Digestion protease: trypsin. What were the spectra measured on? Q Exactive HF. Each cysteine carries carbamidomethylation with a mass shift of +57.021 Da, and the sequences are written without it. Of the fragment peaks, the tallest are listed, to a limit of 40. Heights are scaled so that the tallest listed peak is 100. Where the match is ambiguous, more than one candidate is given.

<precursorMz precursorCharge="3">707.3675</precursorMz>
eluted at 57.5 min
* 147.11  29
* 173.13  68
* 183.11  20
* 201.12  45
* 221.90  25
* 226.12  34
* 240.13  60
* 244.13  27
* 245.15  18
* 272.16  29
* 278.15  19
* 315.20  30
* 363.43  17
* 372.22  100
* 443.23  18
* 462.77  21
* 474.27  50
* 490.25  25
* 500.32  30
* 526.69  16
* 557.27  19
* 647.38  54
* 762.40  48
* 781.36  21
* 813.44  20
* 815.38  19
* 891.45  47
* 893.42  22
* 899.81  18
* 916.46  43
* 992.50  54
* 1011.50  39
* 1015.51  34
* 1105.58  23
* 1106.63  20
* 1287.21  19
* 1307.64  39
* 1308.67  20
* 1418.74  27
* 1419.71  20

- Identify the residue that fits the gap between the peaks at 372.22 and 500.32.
  Subtraction gives 128.10, which matches the residue mass of lysine (K) (128.09).

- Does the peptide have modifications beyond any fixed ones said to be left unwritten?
  No modifications to list.

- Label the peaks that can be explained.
  147.11 [y1], 173.13 [a2], 183.11 [b2-H2O], 201.12 [b2], 226.12 [int GPA], 240.13 [b3-H2O], 244.13 [int DK], 272.16 [int TGL], 315.20 [y3], 372.22 [y4], 443.23 [int ADKQ], 500.32 [y5], 647.38 [y6], 813.44 [b8], 891.45 [y8], 992.50 [y9], 1015.51 [b10], 1105.58 [y10], 1307.64 [y12]

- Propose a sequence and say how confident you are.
  VTGLADKQSDLTEDFKGPAK
Confidence: firm

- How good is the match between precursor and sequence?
  Calculation gives m/z 707.3672, hence an error of +0.5 ppm.